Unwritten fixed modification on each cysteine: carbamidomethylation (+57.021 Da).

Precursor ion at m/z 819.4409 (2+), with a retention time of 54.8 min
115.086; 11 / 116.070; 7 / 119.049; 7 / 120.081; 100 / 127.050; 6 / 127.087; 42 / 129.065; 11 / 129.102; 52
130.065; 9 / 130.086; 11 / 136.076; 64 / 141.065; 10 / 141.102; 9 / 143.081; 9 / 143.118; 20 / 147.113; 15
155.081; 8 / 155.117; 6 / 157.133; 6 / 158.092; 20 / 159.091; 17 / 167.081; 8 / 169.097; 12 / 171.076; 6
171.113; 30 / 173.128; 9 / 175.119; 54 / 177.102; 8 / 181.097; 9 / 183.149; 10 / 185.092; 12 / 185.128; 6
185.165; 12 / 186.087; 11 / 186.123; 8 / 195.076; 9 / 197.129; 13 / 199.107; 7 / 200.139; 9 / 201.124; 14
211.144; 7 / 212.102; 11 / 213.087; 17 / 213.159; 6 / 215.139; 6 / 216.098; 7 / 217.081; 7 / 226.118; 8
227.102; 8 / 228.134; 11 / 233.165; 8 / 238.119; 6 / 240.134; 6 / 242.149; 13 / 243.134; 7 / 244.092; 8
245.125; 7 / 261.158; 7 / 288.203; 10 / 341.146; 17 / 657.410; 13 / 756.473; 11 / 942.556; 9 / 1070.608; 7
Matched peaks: 175.119: y1, 288.203: y2, 657.410: y6, 756.473: y7, 942.556: y8, 1070.608: y9, 171.113: b2, 242.149: b3, 158.092: y1-17, 143.118: a2, 341.146: PDQ internal, 159.091: imm(W)
Best match: VAANPDQWVAAVQLR
Confidence: 0.99
Elemental formula: C73H116N22O21
Monoisotopic mass: 1636.8685 Da
Mass error: -0.8 ppm
Explained intensity: 24%
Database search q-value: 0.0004

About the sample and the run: Peptides were generated by digestion with trypsin. How were the ions fragmented? By HCD.